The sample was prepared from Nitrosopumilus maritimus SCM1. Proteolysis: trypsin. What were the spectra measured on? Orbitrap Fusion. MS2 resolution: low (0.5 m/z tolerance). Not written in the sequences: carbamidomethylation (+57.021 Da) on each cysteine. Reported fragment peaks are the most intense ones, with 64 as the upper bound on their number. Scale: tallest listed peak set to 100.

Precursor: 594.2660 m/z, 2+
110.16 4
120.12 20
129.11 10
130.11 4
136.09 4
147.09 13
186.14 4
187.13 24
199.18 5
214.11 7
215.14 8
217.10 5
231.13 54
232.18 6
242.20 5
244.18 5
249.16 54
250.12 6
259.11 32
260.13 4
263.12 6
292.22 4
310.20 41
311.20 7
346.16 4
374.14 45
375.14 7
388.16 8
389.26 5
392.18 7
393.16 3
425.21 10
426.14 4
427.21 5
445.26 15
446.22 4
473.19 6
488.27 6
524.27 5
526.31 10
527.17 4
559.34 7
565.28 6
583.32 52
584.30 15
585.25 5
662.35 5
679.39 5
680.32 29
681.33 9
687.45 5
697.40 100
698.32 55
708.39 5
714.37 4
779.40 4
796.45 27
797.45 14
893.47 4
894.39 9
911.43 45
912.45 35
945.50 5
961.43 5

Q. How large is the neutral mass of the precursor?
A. The value is 1186.517 Da, the product of (m/z − 1.00728) and 2.

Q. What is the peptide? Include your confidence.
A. EFDVNGTDYK
Confidence: near certain, 99%

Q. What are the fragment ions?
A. y6 697.40, y6 M+1 698.32, a2 249.16, y5 583.32, b3-H2O 374.14, y8 911.43, y2 310.20, b2-H2O 259.11, y6-NH3 680.32, y7 796.45, F immonium 120.12, y5 M+1 584.30, y7 M+1 797.45, y1 147.09, y3 425.21, y4 526.31, y1-H2O 129.11, y6-NH3 M+1 681.33, y8-NH3 894.39, b3 392.18, b4-H2O 473.19, y5-H2O 565.28, y6-H2O 679.39, b6 662.35, Y immonium 136.09, y7-NH3 779.40, y4 M+1 527.17, y8-H2O 893.47

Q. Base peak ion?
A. m/z 697.40 is due to y6, that is, the last 6 residues (NGTDYK), charge 1+.

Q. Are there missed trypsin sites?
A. No.

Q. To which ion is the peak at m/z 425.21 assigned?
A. m/z 425.21 is labelled y3, which refers to the last 3 residues (DYK), charge 1+.